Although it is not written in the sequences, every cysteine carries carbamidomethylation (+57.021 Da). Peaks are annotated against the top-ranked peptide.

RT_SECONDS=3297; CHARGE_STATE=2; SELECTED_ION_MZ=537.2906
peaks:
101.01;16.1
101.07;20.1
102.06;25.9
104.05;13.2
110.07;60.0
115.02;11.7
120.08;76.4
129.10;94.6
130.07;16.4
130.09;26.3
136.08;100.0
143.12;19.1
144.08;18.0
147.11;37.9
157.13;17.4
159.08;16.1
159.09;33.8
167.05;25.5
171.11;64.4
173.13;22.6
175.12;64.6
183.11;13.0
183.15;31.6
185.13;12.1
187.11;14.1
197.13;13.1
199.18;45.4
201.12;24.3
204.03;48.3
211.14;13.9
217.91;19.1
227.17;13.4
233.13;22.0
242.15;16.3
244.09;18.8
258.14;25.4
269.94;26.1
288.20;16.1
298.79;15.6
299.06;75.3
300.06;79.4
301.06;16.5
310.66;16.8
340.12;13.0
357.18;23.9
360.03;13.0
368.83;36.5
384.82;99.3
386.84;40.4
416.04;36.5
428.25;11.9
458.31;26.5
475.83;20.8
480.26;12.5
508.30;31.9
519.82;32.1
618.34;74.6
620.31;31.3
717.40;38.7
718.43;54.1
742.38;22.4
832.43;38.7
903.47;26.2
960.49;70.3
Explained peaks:
y1 175.12
y2 288.20
y4 458.31
y5 618.34
y6 717.40
y7 832.43
y8 903.47
y9 960.49
b2 171.11
b3 242.15
b4 357.18
a2 143.12
internal GAD 244.09
Peptide call: LGADVCAVLR, very strong, 99%
Modified residues: only the fixed ones | Chemical formula: C45H80N14O14S | Calculated mass: 1072.5699 Da | Explained intensity: 24% | Backbone bonds with an ion: 8 of 9 | Species: Homo sapiens | Neutral mass: 1072.567 Da | Order not shown by the fragments: A7-V8

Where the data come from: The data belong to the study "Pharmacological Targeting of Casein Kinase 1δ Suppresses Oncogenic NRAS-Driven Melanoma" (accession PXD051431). The sample under study is from Homo sapiens. Sample details: material: cells; treatment: bait: FLAG-S-USP46; extract: tandem affinity purification (anti-FLAG then S-protein). Protease used: trypsin. Fragmentation: HCD; instrument: Q Exactive.